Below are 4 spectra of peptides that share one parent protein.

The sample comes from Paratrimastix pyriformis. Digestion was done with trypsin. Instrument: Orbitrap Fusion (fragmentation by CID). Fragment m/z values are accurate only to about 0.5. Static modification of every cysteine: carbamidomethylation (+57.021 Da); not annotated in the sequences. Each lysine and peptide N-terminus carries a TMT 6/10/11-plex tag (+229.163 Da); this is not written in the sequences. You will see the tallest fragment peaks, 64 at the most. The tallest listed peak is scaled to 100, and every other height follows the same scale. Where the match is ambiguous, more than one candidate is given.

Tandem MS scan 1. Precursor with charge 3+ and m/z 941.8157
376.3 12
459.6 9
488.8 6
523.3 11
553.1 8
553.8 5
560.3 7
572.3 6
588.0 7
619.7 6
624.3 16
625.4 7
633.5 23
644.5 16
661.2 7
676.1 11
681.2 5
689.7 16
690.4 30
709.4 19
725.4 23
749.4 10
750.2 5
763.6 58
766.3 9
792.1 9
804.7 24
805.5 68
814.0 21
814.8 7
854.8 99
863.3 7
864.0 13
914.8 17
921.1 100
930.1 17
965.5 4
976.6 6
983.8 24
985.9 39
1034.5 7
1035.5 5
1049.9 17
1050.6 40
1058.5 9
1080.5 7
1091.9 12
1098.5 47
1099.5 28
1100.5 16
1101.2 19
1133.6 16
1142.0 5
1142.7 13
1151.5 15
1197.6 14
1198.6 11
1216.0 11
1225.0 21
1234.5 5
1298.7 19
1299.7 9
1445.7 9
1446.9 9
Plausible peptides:
* TIQHGPIECLFTVDEETTM[+15.9949]K - almost certain
Interpreted peaks:
| m/z | ion |
|---|---|
| 376.3 | y1 |
| 523.3 | y2 |
| 624.3 | y3 |
| 725.4 | y4 |
| 1098.5 | y7 |
| 1197.6 | y8 |
| 1298.7 | y9 |
| 1445.7 | y10 |
| 572.3 | b3 |
| 709.4 | b4 |
| 976.6 | b7 |
| 488.8 | b7++ |
| 553.8 | b8++ |
| 633.5 | b9++ |
| 690.4 | b10++ |
| 763.6 | b11++ |
| 814.0 | b12++ |
| 921.1 | b14++ |
| 985.9 | b15++ |
| 1151.5 | b18++ |
| 1225.0 | b19++ |
| 965.5 | y6-H2O |
| 1080.5 | y7-H2O |
| 749.4 | b5-NH3 |
| 854.8 | b13-H2O++ |
| 1142.0 | b18-H2O++ |
| 625.4 | y3 isotope |
| 750.2 | b5-NH3 isotope |
| 1099.5 | y7 isotope |
| 1198.6 | y8 isotope |
| 1299.7 | y9 isotope |
| 1446.9 | y10 isotope |

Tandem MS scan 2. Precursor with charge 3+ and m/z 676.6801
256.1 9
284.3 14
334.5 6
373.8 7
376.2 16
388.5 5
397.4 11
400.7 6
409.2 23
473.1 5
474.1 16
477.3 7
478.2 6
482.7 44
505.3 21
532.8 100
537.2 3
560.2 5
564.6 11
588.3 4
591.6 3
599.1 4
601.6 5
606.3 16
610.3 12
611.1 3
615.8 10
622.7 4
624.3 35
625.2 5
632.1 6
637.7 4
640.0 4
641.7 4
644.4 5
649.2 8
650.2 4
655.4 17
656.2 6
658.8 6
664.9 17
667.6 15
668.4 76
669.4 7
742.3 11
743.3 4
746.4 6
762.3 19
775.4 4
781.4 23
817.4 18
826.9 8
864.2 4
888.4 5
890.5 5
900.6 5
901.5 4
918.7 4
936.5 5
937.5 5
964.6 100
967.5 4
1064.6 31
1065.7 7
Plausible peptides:
* SSNNNAM[+15.9949]PWIYEK - almost certain
Interpreted peaks:
| m/z | ion |
|---|---|
| 505.3 | y2 |
| 668.4 | y3 |
| 781.4 | y4 |
| 967.5 | y5 |
| 1064.6 | y6 |
| 532.8 | y6++ |
| 606.3 | y7++ |
| 746.4 | b5 |
| 817.4 | b6 |
| 409.2 | b6++ |
| 964.6 | b7 |
| 482.7 | b7++ |
| 624.3 | b9++ |
| 762.3 | b11++ |
| 826.9 | b12++ |
| 376.2 | y1 or a2 |
| 669.4 | y3 isotope |
| 1065.7 | y6 isotope |

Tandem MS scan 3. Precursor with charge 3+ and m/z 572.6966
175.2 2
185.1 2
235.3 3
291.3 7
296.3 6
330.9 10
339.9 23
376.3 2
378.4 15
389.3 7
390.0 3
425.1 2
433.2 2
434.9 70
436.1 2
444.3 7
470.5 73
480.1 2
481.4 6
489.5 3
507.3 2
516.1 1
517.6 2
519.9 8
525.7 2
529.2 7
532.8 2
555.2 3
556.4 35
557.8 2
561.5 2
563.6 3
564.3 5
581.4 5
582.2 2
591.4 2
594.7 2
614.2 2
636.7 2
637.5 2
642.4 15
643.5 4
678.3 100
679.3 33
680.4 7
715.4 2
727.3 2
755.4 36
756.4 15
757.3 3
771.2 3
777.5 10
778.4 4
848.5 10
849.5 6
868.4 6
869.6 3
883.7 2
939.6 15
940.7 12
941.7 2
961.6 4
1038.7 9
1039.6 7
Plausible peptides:
* ALDLILAVPHGVLR - almost certain
Interpreted peaks:
| m/z | ion |
|---|---|
| 444.3 | y4 |
| 581.4 | y5 |
| 291.3 | y5++ |
| 678.3 | y6 |
| 339.9 | y6++ |
| 777.5 | y7 |
| 389.3 | y7++ |
| 848.5 | y8 |
| 961.6 | y9 |
| 481.4 | y9++ |
| 529.2 | b3 |
| 642.4 | b4 |
| 755.4 | b5 |
| 378.4 | b5++ |
| 939.6 | b7 |
| 470.5 | b7++ |
| 1038.7 | b8 |
| 519.9 | b8++ |
| 564.3 | y5-NH3 |
| 434.9 | y12+++ or b6++ |
| 582.2 | y5 isotope |
| 643.5 | b4 isotope |
| 679.3 | y6 isotope |
| 756.4 | b5 isotope |
| 778.4 | y7 isotope |
| 849.5 | y8 isotope |
| 1039.6 | b8 isotope |

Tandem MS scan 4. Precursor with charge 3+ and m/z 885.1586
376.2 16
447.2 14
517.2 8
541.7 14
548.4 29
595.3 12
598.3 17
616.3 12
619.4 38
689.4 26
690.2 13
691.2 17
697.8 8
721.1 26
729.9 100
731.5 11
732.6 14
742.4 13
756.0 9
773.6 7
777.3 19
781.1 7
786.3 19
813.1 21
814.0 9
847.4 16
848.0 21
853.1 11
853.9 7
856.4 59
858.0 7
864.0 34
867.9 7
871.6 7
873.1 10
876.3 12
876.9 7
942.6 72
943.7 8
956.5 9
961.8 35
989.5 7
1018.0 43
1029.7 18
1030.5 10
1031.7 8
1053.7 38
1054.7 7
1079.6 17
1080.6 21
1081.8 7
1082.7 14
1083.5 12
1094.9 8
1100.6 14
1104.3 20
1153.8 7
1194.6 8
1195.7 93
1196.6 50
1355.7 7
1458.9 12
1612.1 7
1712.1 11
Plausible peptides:
* LHDFPGWLPNM[+15.9949]ASPLLATAK - almost certain
Interpreted peaks:
| m/z | ion |
|---|---|
| 376.2 | y1 |
| 447.2 | y2 |
| 548.4 | y3 |
| 619.4 | y4 |
| 732.6 | y5 |
| 942.6 | y7 |
| 1029.7 | y8 |
| 1100.6 | y9 |
| 1458.9 | y12 |
| 729.9 | y12++ |
| 786.3 | y13++ |
| 956.5 | y16++ |
| 595.3 | b3 |
| 742.4 | b4 |
| 541.7 | b7++ |
| 1195.7 | b8 |
| 598.3 | b8++ |
| 813.1 | b12++ |
| 856.4 | b13++ |
| 961.8 | b15++ |
| 1018.0 | b16++ |
| 1053.7 | b17++ |
| 1104.3 | b18++ |
| 1082.7 | y9-H2O |
| 721.1 | y12-H2O++ |
| 847.4 | b13-H2O++ |
| 943.7 | y7 isotope |
| 1030.5 | y8 isotope |
| 1196.6 | b8 isotope |

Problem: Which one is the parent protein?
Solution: Aminoacyl-histidine dipeptidase (PAPYR_4967, A0ABQ8UIW2).

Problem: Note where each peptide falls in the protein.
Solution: TIQHGPIECLFTVDEETTMK (139-158), ALDLILAVPHGVLR (329-342), SSNNNAMPWIYEK (379-391), LHDFPGWLPNMASPLLATAK (407-426).

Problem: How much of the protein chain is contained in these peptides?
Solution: In residues: 67 of 497, or 13%.